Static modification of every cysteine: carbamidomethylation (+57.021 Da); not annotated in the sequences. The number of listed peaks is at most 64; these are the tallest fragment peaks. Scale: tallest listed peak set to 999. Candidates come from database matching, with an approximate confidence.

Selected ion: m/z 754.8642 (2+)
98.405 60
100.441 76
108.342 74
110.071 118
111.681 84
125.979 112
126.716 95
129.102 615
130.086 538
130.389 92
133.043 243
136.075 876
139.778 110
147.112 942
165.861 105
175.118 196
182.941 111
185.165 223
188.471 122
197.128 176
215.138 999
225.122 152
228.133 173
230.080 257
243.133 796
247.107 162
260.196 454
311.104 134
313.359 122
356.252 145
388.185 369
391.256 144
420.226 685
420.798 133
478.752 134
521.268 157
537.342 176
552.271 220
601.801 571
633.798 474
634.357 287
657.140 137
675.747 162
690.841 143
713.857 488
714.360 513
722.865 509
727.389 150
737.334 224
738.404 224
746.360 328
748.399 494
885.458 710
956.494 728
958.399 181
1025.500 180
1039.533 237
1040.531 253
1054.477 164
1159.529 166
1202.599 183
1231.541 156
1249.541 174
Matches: {"ELYM(ox)AHNTLCIK": 0.99}
Formula: C65H105N17O20S2 | Precursor error: -1.6 ppm | Bond coverage: 9 of 11
Labelled peaks: 110.071 -> immonium H, 129.102 -> y(1)-H2O, 130.086 -> y(1)-NH3, 133.043 -> immonium C(cam), 136.075 -> immonium Y, 147.112 -> y(1), 215.138 -> a(2), 225.122 -> b(2)-H2O, 243.133 -> b(2), 260.196 -> y(2), 311.104 -> internal YM(ox), 388.185 -> b(3)-H2O, 420.226 -> y(3), 478.752 -> y(8)++, 552.271 -> y(9)++, 601.801 -> y(10)-CH4SO++, 633.798 -> y(10)++, 634.357 -> y(5), 722.865 -> prec-CH4SO++, 748.399 -> y(6), 885.458 -> y(7), 956.494 -> y(8), 958.399 -> b(8)-H2O, 1025.500 -> b(9)-CH4SO, 1039.533 -> y(9)-CH4SO, 1040.531 -> y(9)-CH4SO isotope, 1202.599 -> y(10)-CH4SO, 1249.541 -> b(10)

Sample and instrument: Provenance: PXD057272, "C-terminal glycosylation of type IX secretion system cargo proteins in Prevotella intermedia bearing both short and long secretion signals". The sample was taken from Prevotella intermedia ATCC 25611 = DSM 20706. Sample conditions: strain: ATCC 25611; medium: brain-heart infusion and tryptic soy broth with hemin, vitamin K and cysteine; time: 24 h growth. Proteins were subjected to digestion with trypsin. Instrument | Orbitrap Fusion Lumos.